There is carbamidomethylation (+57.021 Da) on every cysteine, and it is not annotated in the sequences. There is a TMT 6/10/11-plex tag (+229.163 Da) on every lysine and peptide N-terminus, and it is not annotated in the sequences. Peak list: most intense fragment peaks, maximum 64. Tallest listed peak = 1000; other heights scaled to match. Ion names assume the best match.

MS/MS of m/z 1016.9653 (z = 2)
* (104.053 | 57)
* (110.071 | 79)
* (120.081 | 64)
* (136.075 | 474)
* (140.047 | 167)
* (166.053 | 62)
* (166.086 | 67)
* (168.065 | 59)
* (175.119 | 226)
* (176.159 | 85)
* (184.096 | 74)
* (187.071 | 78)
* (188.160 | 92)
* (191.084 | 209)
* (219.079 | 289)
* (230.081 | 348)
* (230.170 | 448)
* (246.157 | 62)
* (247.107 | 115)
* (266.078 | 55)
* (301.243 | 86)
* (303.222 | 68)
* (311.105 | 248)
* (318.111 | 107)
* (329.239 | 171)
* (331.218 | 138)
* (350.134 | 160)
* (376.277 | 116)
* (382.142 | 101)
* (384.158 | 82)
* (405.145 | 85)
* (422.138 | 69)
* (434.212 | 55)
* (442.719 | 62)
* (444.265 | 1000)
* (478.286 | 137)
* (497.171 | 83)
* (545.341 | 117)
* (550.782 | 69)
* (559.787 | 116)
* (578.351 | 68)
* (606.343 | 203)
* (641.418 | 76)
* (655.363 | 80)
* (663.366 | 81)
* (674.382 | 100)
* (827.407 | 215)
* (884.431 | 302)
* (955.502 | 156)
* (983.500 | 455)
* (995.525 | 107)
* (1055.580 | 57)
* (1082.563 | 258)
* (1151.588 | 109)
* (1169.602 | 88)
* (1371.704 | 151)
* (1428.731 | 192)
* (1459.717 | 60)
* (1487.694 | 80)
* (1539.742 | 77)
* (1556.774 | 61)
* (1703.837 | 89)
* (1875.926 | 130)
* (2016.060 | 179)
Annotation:
166.086	y1
384.158	y3
329.239	b1
444.265	b2
655.363	b4
827.407	b6
884.431	b7
983.500	b8
1082.563	b9
1169.602	b10
1151.588	b10-18
301.243	a1
955.502	a8
318.111	int(MGE)
350.134	int(GEY)
382.142	int(YM[Oxidation]A)
405.145	int(SMGE)
497.171	int(GEYM[Oxidation])
104.053	immonium M
120.081	immonium F
136.075	immonium Y
230.170	whole tag
ID: VDPNGDGVVSMGEYM[Oxidation]AF
Chance of being right: 85%
Alternative assignments: VDPNGDGVVSM[Oxidation]GEYMAF [15%]
Same sequence; the site is what is uncertain.
PTMs: oxidation on M15; Calculated monoisotopic mass: 2031.9121 Da; Error: +2.0 ppm; Share of listed intensity explained: 49%; Backbone bonds with an ion: 10 of 16; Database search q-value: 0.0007; Protein match: EF-hand domain-containing protein (NEMVEDRAFT_v1g153193, A8DV03); Protein positions: 305-321; Neutral mass: 2031.916 Da; Cleavage: one end was not made by the enzyme; Order taken from the database: P3-N4, G5-D6, M11-Y14, M15-A16

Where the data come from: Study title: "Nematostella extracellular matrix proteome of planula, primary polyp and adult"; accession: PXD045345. The sample was obtained from Nematostella vectensis. Sample conditions: material: decellularized mesoglea (extracellular matrix). The digest was prepared with trypsin. Mass spectrometer used: Q Exactive.